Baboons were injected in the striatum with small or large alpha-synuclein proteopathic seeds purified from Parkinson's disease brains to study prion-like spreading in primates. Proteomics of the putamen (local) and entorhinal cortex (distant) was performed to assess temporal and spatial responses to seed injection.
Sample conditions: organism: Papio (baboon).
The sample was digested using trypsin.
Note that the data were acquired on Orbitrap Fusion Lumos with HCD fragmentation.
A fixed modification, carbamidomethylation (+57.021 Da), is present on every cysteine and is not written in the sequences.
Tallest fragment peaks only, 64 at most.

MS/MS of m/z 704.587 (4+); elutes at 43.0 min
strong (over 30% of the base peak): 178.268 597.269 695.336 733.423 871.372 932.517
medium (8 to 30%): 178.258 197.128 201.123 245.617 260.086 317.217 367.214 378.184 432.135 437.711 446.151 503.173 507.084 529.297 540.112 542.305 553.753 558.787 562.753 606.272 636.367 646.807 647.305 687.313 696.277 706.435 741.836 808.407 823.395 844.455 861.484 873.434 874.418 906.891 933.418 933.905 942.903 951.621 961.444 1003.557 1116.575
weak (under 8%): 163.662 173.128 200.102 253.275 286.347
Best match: HVVHASGDASYSVGDSGDAAAQPAFTGIK
Confidence in the match: high
Formula: C121H183N35O43 | Order taken from the database: H1-A9, V13-D15, S16-D18, A24-T26, G27-K29
Fragment matches: 200.102 -> internal-AQ; 201.123 -> y4-NH3++; 260.086 -> internal-SGD; 317.217 -> y3; 367.214 -> y7++; 437.711 -> b9++; 553.753 -> b11-H2O++; 562.753 -> b11++; 597.269 -> b12-H2O++; 606.272 -> b12++; 636.367 -> y6; 646.807 -> b13-H2O++; 647.305 -> b13-H2O++ isotope; 733.423 -> y7; 741.836 -> b15++; 844.455 -> y8-NH3; 861.484 -> y8; 871.372 -> b18++; 874.418 -> b9; 906.891 -> b19++; 932.517 -> y9; 961.444 -> b10; 1003.557 -> y10